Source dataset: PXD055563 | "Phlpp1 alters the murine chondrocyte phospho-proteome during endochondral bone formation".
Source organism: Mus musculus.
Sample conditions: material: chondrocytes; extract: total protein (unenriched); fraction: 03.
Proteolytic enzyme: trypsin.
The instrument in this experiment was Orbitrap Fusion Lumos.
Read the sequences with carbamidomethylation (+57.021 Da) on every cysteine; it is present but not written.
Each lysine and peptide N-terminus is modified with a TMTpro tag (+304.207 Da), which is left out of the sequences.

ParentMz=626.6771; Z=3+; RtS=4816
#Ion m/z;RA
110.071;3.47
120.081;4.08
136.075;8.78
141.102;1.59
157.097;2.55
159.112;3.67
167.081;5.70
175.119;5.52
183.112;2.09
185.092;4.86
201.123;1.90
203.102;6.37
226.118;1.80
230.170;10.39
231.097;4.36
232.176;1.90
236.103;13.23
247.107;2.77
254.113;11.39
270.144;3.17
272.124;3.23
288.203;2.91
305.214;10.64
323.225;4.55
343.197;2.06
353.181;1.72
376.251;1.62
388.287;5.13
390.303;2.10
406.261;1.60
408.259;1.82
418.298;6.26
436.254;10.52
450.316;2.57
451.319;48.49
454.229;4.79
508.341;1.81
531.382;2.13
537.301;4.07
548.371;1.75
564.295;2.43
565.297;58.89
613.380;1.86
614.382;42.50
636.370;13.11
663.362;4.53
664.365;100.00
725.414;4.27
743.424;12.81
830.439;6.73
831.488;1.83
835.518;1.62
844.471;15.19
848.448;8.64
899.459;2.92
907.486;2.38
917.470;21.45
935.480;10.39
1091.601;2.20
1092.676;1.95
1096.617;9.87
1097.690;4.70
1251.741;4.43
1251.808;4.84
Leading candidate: MEVPSSVTEYK
Conf.: near certain, 99%
Molecular formula: C71[13C]14H138N14[15N]4O26S
Theoretical neutral mass: 1877.0101 Da
Precursor mass error: -0.4 ppm
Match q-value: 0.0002
Taxon: Mus musculus
Precursor neutral mass: 1877.009 Da
Order taken from the database: P4-S5
Peak labels: b3 at 664.365; b2 at 565.297; y1 at 451.319; y2 at 614.382; b6-H2O at 917.470; y4 at 844.471; a3 at 636.370; y3 at 743.424; int PSS-H2O at 254.113; intact tag at 305.214; b1 at 436.254; b6 at 935.480; imm Y at 136.075; b5 at 848.448; b5-H2O at 830.439; int TE-CO at 203.102; int PS-H2O at 167.081; int PS at 185.092; int TE at 231.097; y3-H2O at 725.414; a2 at 537.301; int PSS at 272.124; int PS-CO at 157.097; a6 at 907.486; int VT-H2O at 183.112; int VT at 201.123; a1 at 408.259